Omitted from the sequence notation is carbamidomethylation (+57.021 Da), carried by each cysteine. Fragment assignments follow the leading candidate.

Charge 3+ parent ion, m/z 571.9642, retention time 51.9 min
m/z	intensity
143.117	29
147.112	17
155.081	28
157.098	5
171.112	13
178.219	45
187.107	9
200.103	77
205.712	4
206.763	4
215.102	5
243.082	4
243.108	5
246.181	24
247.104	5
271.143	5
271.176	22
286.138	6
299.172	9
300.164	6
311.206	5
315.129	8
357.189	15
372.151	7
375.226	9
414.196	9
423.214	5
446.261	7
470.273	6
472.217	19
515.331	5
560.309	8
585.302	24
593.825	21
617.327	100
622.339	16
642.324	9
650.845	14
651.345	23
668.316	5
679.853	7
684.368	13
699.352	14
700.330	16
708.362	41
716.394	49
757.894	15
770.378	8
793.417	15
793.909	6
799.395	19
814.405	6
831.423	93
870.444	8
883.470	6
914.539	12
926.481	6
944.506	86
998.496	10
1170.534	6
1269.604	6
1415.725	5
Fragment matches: y1 (147.11), y2 (246.18), y3 (375.23), y4 (446.26), y5 (560.31), y6 (617.33), y7 (716.39), y8 (831.42), y9 (944.51), y10(2+) (593.83), y11(2+) (622.34), y12(2+) (650.85), y13 (1415.73), y13(2+) (708.36), y14(2+) (757.89), y15(2+) (793.42), b3 (200.10), b4 (299.17), b5 (414.20), b8 (770.38), b9 (883.47), b10 (998.50), y6-18(2+) (300.16), y8-17 (814.41), y9-18 (926.48), y10-17(2+) (585.30), y12-17(2+) (642.32), y13-18(2+) (699.35), a4 (271.18), internal-AV-28 (143.12), internal-VG (157.10), internal-AV (171.11), internal-VD-28 (187.11), internal-VD (215.10), internal-GNA (243.11), internal-AVD (286.14), internal-NAE (315.13), internal-GGK[+114.0429] (357.19), internal-GNAE (372.15), internal-GGK[+114.0429]L (470.27), internal-DGGK[+114.0429] (472.22)
Peptide: GAAVDGGK[+114.0429]LDVGNAEVK - 0.99
Chemical formula: C71H120N22O27; Mass error: +0.8 ppm; Matched intensity: 79%; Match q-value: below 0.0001

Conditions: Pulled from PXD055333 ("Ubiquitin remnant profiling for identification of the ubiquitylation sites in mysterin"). organism=Homo sapiens. Sample details: strain: HEK293T; material: cells; genotype: mysterin RING finger and RZ finger mutant (H4014N/H4509A) overexpression; extract: K-ε-GG ubiquitin remnant peptide enrichment. Enzyme used for proteolysis: trypsin. Fragment spectra were generated by HCD and measured on Orbitrap Fusion Lumos.